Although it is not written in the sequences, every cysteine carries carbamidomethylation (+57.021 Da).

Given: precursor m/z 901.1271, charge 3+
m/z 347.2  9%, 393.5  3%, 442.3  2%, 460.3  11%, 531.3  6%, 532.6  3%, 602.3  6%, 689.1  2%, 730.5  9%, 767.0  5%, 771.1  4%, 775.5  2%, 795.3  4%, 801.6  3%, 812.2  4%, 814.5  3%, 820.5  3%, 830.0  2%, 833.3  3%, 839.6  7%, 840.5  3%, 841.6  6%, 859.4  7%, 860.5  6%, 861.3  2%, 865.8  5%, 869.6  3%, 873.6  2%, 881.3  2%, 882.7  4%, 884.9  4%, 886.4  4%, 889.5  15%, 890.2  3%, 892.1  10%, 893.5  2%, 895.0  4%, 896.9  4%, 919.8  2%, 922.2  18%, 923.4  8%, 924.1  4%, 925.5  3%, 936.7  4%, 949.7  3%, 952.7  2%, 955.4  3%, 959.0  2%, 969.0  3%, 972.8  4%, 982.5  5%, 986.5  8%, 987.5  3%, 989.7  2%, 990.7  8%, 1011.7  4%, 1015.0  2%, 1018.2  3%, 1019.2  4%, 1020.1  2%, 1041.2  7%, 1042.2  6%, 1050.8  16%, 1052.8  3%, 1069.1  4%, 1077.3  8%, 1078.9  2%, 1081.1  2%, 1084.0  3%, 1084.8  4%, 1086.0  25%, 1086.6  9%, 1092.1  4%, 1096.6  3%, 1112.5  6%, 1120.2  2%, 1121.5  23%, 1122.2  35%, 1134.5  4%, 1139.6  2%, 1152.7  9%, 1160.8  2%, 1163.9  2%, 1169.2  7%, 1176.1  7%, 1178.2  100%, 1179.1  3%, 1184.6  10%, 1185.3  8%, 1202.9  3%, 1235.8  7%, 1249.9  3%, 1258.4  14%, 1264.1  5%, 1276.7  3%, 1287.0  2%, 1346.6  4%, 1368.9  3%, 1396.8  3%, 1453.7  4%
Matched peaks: y3 +DGR (347.2) | y4 +I (460.3) | y5 +A (531.3) | y6 +A (602.3) | y8 +GA (730.5) | y9 +E (859.4) | y16^2 (775.5) | y20^2 (990.7) | y24^2 (1184.6) | y25^2 +F (1258.4) | b9 (982.5) | b11 +GI (1152.7) | b18^2 (922.2) | b21^2 +EGA (1050.8) | b22^2 +A (1086.0) | b23^2 +A (1121.5) | b24^2 +I (1178.2) | y4-H2O (442.3)
Candidates, best first:
* SVFPSGFLFGIGSAAYQIEGAAAIDGR (99%)
Theoretical neutral mass: 2700.3548 Da; Mass error: +1.7 ppm; Matched intensity: 44%; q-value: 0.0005; Measured neutral mass: 2700.359 Da; Order taken from the database: S1-V2, P4-F7, L8-F9, G10-I11, G12-I18, G20-A21, D25-R27

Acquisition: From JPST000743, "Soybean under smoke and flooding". Sample conditions: organism: Glycine max. Enzymatic digestion was performed using trypsin. Acquisition instrument: LTQ Orbitrap. The fragment scans are low resolution (about ±0.5 m/z).